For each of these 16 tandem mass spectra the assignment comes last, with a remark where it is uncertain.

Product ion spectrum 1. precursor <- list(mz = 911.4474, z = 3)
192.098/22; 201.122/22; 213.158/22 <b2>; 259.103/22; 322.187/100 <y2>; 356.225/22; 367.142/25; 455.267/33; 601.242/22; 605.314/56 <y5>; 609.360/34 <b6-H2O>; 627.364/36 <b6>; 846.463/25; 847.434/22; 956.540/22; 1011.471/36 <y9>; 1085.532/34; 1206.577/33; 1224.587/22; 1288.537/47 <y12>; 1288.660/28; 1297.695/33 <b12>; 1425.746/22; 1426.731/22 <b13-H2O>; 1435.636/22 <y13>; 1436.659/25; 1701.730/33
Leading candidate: VLIEATSNQVNQFGGYTGM(ox)TPADFR
Probability correct: 90%
Runners-up: none
Modified residues: oxidation on M19; Theoretical neutral mass: 2731.2912 Da; Matched intensity: 48%; Protein's organism: Escherichia coli

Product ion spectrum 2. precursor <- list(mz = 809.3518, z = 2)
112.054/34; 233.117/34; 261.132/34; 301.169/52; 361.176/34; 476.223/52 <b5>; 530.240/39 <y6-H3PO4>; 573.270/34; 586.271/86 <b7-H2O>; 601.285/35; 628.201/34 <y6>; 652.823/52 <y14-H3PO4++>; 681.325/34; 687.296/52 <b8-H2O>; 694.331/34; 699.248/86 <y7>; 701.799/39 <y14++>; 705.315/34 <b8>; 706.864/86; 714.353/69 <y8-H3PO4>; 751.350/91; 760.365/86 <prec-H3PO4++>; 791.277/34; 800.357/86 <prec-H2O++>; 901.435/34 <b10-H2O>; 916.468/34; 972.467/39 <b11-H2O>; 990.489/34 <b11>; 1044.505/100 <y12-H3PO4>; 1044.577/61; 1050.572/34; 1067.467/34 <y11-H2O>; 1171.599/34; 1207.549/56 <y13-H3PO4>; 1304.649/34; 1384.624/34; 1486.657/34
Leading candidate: GGTPYGATTIAGGDGS(ph)R
Probability correct: 90%
Runners-up: none
Modified residues: phosphorylation on S16; Theoretical neutral mass: 1616.6832 Da; Matched intensity: 56%

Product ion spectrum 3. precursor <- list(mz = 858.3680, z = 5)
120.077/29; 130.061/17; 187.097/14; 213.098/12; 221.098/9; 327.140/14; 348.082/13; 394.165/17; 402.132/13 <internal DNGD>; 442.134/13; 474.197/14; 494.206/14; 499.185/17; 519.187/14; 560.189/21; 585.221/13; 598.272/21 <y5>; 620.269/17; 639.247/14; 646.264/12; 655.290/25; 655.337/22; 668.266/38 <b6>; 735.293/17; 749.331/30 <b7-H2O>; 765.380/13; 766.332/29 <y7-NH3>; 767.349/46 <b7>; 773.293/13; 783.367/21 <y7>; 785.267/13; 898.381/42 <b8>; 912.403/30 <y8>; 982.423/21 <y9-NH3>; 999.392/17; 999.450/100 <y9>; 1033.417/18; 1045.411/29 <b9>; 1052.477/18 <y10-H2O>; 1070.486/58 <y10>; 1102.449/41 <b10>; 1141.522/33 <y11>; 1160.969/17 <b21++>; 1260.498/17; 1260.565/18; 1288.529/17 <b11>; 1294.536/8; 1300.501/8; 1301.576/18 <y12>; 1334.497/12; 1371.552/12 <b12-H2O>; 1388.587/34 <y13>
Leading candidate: DGEHQTVMM(ox)GWTGDNGDPDNFFATLFSC(cam)AASEQGSNYSK
Probability correct: 85%
Runners-up: none
Modified residues: oxidation on M9 and carbamidomethylation on C28; Theoretical neutral mass: 4286.7528 Da; Matched intensity: 59%; Protein's organism: Escherichia coli

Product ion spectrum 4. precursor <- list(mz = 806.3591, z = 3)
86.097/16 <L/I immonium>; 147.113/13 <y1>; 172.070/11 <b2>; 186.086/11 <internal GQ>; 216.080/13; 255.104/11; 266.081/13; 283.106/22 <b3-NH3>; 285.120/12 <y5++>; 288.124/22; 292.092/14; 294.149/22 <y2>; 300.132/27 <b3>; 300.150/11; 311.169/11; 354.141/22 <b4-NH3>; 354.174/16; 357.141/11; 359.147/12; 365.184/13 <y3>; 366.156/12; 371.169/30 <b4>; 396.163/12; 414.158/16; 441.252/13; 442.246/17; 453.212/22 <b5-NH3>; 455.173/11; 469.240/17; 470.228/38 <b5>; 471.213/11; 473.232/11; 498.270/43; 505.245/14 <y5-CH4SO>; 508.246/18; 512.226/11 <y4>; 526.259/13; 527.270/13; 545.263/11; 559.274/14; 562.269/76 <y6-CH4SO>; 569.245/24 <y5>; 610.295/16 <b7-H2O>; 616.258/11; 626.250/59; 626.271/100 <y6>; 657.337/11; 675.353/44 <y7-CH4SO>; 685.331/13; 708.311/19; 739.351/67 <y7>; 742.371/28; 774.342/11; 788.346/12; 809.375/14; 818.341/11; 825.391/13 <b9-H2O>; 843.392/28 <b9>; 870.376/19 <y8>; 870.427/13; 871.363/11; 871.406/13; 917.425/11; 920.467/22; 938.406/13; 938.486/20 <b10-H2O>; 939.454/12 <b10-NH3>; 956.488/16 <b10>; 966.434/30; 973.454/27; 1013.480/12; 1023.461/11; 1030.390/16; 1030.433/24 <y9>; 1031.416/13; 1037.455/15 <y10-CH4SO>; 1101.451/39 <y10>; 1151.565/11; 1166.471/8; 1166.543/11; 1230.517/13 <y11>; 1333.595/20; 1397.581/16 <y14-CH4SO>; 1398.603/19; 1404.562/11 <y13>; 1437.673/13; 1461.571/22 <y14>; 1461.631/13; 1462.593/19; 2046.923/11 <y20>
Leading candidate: NGQAVGTNTIGSSEAC(cam)MLGGM(ox)AM(ox)K
Probability correct: 99%
Runners-up: none
Modified residues: carbamidomethylation on C16, oxidation on M21 and oxidation on M23; Theoretical neutral mass: 2416.0491 Da; Matched intensity: 50%

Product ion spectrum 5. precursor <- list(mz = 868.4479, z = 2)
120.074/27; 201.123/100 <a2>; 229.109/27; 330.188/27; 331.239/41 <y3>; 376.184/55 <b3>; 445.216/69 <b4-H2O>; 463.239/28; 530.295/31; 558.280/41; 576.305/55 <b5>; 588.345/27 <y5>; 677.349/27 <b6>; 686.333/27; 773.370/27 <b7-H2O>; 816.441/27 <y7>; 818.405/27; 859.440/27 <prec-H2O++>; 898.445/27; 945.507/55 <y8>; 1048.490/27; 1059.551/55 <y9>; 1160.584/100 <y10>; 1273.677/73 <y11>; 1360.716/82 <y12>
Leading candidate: DIFSLTNEEVQELAK
Probability correct: 99%
Runners-up: none
Modified residues: none; Theoretical neutral mass: 1734.8676 Da; Matched intensity: 74%; Protein's organism: Escherichia coli

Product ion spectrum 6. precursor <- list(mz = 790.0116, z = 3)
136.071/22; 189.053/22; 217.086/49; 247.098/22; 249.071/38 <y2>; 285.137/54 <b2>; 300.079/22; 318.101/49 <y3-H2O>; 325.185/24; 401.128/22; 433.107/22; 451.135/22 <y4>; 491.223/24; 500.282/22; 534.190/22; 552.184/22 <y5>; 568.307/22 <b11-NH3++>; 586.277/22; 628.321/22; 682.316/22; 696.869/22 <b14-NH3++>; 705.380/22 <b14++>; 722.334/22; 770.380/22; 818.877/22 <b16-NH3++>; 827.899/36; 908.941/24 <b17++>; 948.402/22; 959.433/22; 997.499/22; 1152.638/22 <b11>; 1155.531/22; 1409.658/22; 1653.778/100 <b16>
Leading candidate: FHTLSGGKPQVEGAEDYTDSDD
Probability correct: 90%
Runners-up: none
Modified residues: none; Theoretical neutral mass: 2367.0139 Da; Matched intensity: 44%; Protein's organism: Escherichia coli

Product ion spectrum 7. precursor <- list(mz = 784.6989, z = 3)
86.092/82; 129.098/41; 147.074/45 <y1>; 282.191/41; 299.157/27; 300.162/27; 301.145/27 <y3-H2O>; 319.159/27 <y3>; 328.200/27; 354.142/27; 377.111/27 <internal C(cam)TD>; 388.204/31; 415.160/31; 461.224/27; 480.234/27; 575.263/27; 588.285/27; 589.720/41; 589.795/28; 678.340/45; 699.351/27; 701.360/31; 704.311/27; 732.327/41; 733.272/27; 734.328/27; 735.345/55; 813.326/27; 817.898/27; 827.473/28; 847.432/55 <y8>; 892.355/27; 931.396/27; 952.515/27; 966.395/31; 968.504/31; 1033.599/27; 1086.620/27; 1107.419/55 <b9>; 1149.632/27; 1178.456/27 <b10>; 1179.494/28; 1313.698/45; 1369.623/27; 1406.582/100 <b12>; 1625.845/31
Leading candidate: WGVDC(cam)IC(cam)TDAIDVIGPNFTAQ
Probability correct: 90%
Runners-up: none
Modified residues: carbamidomethylation on C5 and carbamidomethylation on C7; Theoretical neutral mass: 2351.0562 Da; Matched intensity: 23%; Protein's organism: Escherichia coli

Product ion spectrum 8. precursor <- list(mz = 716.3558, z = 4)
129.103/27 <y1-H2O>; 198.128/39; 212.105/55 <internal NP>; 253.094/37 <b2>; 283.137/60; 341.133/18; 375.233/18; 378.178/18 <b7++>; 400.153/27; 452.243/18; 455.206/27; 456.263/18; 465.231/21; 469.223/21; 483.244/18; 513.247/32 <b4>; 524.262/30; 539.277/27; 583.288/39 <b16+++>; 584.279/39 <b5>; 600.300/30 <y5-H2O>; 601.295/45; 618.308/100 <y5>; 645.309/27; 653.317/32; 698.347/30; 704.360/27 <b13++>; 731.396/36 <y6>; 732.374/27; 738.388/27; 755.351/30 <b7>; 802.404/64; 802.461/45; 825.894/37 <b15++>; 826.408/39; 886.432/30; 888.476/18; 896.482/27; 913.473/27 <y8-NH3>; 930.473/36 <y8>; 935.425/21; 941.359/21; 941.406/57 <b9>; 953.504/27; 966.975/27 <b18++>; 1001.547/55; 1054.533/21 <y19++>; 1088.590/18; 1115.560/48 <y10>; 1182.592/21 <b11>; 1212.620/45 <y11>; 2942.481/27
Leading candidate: HDFIANGGELKPQENPNAQAIQDDLK
Probability correct: 90%
Runners-up: none
Modified residues: none; Theoretical neutral mass: 2861.3944 Da; Matched intensity: 46%; Protein's organism: Escherichia coli

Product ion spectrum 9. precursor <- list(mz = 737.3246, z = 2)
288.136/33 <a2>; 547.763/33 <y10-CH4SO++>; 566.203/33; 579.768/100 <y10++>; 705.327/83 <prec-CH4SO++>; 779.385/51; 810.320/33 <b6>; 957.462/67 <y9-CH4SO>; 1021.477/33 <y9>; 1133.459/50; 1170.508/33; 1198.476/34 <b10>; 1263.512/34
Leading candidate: WEHNQDAM(ox)AVEK
Probability correct: 90%
Runners-up: none
Modified residues: oxidation on M8; Theoretical neutral mass: 1472.6354 Da; Matched intensity: 67%; Protein's organism: Escherichia coli

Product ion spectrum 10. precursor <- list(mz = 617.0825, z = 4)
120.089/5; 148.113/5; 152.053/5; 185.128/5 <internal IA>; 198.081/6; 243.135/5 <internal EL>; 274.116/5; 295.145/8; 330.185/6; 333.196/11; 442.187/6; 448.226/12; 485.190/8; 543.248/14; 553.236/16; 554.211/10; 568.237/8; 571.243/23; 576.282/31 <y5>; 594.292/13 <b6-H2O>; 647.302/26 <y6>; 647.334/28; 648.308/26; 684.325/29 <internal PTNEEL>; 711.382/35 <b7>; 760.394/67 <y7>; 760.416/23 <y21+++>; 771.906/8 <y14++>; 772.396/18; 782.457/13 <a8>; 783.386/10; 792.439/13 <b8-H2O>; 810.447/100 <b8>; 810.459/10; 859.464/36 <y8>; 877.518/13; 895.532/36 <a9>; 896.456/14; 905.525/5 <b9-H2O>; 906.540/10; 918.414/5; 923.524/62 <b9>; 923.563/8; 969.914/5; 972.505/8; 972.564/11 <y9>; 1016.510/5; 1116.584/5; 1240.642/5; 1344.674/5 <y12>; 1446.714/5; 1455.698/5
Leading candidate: EGTRPAVVIPTNEELVIAQDASR
Probability correct: 90%
Runners-up: none
Modified residues: none; Theoretical neutral mass: 2464.2922 Da; Matched intensity: 61%; Protein's organism: Escherichia coli

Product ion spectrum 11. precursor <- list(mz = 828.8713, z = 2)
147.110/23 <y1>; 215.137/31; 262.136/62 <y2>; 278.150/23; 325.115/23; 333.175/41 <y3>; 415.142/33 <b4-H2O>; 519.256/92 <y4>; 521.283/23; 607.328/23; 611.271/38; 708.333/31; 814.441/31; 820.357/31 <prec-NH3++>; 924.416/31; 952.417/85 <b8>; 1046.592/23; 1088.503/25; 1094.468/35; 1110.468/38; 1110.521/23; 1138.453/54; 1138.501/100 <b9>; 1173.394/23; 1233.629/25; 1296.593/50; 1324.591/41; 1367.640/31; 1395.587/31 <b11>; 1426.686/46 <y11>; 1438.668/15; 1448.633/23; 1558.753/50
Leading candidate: DDTTRDTFWWADK
Probability correct: 99%
Runners-up: none
Modified residues: none; Theoretical neutral mass: 1655.7216 Da; Matched intensity: 43%; Protein's organism: Escherichia coli

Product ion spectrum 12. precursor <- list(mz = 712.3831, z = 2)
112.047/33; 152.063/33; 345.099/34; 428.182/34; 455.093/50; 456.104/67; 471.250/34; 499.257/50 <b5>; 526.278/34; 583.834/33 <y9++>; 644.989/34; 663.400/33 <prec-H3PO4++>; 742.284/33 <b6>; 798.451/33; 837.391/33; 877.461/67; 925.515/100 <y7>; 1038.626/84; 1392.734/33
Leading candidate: GAEQIY(ph)IPVLIK
Probability correct: 90%
Runners-up: none
Modified residues: phosphorylation on Y6; Theoretical neutral mass: 1422.7524 Da; Matched intensity: 29%; Protein's organism: Escherichia coli

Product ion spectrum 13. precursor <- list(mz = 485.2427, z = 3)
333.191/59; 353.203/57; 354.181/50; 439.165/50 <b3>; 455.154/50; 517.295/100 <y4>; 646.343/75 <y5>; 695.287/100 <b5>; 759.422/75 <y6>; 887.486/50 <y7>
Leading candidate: TRT(ph)QQIEELQK
Probability correct: 45%
Runners-up: T(ph)RTQQIEELQK (confidence 45%)
The peaks do not settle the modification site.
Protein's organism: Escherichia coli

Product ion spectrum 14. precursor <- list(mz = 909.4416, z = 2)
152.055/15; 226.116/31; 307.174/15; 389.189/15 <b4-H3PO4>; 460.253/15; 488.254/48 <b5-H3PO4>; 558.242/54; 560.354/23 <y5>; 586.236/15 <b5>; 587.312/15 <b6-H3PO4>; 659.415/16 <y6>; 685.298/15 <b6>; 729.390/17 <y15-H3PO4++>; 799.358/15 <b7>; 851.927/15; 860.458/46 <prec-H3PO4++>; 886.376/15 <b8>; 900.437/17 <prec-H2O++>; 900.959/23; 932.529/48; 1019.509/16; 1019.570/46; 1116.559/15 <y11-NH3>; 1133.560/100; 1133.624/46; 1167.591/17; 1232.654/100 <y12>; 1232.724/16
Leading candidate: VYS(ph)GVVNSGDTVLNSVK
Probability correct: 90%
Runners-up: none
Modified residues: phosphorylation on S3; Theoretical neutral mass: 1816.8608 Da; Matched intensity: 45%; Protein's organism: Escherichia coli

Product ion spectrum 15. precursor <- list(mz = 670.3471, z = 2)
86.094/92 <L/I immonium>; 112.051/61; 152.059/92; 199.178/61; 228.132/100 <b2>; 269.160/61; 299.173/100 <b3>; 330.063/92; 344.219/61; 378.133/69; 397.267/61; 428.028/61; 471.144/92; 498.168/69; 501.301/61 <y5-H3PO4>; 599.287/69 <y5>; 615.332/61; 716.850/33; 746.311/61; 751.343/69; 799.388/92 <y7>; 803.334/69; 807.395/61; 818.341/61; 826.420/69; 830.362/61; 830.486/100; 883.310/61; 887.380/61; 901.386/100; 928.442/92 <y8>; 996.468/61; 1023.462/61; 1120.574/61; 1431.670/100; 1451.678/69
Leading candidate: INALETVTIAS(ph)K
Probability correct: 85%
Runners-up: none
Modified residues: phosphorylation on S11; Theoretical neutral mass: 1338.6796 Da; Matched intensity: 23%; Protein's organism: Escherichia coli

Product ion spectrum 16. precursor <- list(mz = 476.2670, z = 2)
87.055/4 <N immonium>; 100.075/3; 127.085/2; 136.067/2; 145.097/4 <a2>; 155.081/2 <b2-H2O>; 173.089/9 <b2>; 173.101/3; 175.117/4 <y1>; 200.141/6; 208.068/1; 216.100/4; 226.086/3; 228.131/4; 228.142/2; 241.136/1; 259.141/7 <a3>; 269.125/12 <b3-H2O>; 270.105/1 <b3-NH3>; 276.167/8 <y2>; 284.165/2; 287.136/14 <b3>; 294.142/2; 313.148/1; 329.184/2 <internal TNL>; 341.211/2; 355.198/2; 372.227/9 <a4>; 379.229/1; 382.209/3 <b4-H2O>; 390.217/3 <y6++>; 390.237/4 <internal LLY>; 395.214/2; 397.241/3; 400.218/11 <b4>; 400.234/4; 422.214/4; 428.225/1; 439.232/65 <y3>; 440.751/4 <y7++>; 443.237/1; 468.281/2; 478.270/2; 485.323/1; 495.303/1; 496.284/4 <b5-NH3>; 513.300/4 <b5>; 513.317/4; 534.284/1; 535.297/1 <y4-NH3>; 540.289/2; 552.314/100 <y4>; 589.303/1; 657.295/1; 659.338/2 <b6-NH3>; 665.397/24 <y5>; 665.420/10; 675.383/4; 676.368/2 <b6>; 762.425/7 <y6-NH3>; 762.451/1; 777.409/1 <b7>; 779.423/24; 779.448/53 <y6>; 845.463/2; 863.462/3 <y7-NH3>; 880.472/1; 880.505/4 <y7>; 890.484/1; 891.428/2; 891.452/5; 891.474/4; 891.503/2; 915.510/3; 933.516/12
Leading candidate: ATNLLYTR
Probability correct: 99%
Runners-up: none
Modified residues: none; Theoretical neutral mass: 950.5185 Da; Matched intensity: 72%; Protein's organism: Escherichia coli

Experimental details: The sample analysed here came from Escherichia coli. The proteins underwent trypsin digestion. Run on TripleTOF 5600.